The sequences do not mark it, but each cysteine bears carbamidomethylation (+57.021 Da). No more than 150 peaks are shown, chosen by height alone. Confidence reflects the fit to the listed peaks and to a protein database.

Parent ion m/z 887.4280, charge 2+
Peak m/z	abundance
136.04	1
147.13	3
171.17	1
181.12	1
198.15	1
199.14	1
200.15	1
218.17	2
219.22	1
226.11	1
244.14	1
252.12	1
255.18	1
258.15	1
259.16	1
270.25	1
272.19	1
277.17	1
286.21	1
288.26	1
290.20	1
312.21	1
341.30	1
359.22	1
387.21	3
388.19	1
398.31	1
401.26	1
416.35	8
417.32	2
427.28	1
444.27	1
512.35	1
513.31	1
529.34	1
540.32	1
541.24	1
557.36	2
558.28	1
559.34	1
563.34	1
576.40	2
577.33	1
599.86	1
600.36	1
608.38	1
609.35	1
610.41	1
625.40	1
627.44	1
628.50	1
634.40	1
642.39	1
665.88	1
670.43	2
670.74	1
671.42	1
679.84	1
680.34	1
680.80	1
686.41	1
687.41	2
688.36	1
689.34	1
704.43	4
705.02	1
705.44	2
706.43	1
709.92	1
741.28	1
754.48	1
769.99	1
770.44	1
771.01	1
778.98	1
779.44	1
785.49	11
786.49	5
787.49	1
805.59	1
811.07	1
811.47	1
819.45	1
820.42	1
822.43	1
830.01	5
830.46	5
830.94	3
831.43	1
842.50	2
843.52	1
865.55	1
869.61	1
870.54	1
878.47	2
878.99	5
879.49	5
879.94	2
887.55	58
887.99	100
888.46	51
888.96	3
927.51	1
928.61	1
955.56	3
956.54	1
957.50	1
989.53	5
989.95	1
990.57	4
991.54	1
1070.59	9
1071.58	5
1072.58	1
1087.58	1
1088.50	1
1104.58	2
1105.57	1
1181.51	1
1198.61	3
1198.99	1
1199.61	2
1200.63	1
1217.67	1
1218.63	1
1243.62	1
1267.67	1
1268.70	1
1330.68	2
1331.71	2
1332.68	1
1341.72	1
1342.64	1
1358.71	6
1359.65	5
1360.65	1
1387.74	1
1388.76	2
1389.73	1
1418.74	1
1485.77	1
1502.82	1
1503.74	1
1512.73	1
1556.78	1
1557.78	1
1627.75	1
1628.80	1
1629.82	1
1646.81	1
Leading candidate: DRDGIIDGLDQCPTAK (99%)
Modifications: only the fixed ones | Precursor mass error: +2.9 ppm | Bond coverage: 14 of 15 | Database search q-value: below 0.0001 | From protein: AAA ATPase containing von Willebrand factor type A (VWA) domain (Nmar_1528, A9A4X0) | Location: 369-384 | Order taken from the database: P13-T14
Peaks accounted for:
147.13  y1
218.17  y2
244.14  a2
255.18  b2-NH3
272.19  b2
359.22  a3
387.21  b3
388.19  b3+i
398.31  y4-H2O
416.35  y4
417.32  y4+i
427.28  b4-NH3
444.27  b4
529.34  a5
540.32  b5-NH3
541.24  b5-NH3+i
557.36  b5
558.28  b5+i
576.40  y5
577.33  y5+i
642.39  a6
665.88  y12^2
670.43  b6
679.84  b12^2
686.41  y6-H2O
687.41  y6-NH3
688.36  y6-NH3+i
704.43  y6
785.49  b7
786.49  b7+i
819.45  y7
820.42  y7+i
830.01  y15^2
842.50  b8
843.52  b8+i
878.47  parent-H2O^2
955.56  b9
956.54  b9+i
989.53  y9
1070.59  b10
1071.58  b10+i
1087.58  y10-NH3
1088.50  y10-NH3+i
1104.58  y10
1105.57  y10+i
1198.61  b11
1217.67  y11
1218.63  y11+i
1330.68  y12
1331.71  y12+i
1341.72  b12-NH3
1342.64  b12-NH3+i
1358.71  b12
1359.65  b12+i
1387.74  y13
1485.77  y14-NH3
1502.82  y14
1556.78  b14
1557.78  b14+i
1627.75  b15

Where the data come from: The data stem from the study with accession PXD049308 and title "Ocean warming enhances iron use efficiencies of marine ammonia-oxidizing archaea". Source species: Nitrosopumilus maritimus SCM1. Sample details: strain: SCM1; material: whole cells; medium: trace metal clean medium with 1 mM ammonia. Enzyme: trypsin. The mass spectrometer was Orbitrap Fusion. Expect fragment mass errors of up to 0.5 m/z.